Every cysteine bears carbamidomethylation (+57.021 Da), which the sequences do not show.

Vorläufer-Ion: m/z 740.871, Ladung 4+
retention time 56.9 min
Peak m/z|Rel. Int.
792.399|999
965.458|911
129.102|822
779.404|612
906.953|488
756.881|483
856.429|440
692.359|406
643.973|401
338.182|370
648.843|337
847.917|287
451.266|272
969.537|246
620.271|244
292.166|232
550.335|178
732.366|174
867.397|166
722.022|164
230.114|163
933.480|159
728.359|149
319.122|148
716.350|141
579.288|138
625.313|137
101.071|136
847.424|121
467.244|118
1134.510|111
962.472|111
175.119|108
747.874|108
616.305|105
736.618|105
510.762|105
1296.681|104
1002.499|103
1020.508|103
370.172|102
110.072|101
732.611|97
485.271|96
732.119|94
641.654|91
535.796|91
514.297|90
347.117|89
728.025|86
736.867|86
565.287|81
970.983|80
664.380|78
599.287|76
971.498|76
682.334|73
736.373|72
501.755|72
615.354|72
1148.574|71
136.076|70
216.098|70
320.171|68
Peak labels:
- 175.119: y1 +R
- 514.297: y4 +PIE
- 969.537: y8
- 485.271: y8++
- 535.796: y9++ +T
- 1296.681: y11 +PE
- 648.843: y11++
- 692.359: y12++ +S
- 756.881: y13++ +E
- 792.399: y14++ +A
- 856.429: y15++ +Q
- 906.953: y16++ +T
- 970.983: y17++ +Q
- 728.025: y20+++ +PGS
- 338.182: b3 +SIH
- 451.266: b4 +I
- 550.335: b5 +V
- 664.380: b6 +N
- 779.404: b7 +D
- 933.480: b9 +PG
- 467.244: b9++
- 1020.508: b10 +S
- 510.762: b10++
- 1148.574: b11 +Q
- 625.313: b12++ +T
- 747.874: y13-H2O++
- 847.424: y15-H2O++
- 847.917: y15-NH3++
- 962.472: y17-NH3++
- 320.171: b3-H2O
- 1002.499: b10-H2O
- 501.755: b10-H2O++
- 616.305: b12-H2O++
- 716.350: b14-NH3++
- 736.373: parent-H2O++++
- 736.618: parent-NH3++++
- 216.098: int. SQ
- 230.114: int. QT
- 370.172: int. PGSQ
- 101.071: imm Q
- 110.072: imm H
- 728.359: y20+++ M+1
- 736.867: parent-NH3++++ M+1
Top hit: SIHIVNDPGSQTQAESPETPKETPIER (near certain)
Chemical formula: C125H202N36O47; Calculated monoisotopic mass: 2959.4523 Da; Intensity explained: 66%; Bond coverage: 17 of 26; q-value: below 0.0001; Source protein: Mitotic interactor and substrate of PLK1 (Misp, Q9D279); Organism: Mus musculus; Stretches of unproven order: S1-H3, P8-G9, P17-E18, P20-T23, P24-E26

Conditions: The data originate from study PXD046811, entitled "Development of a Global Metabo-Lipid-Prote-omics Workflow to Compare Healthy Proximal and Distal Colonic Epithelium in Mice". Biological source: Mus musculus. Recorded for this sample: genotype: wild type; health: healthy. Proteins were subjected to digestion with trypsin. Instrument and fragmentation method: Q Exactive HF-X, HCD.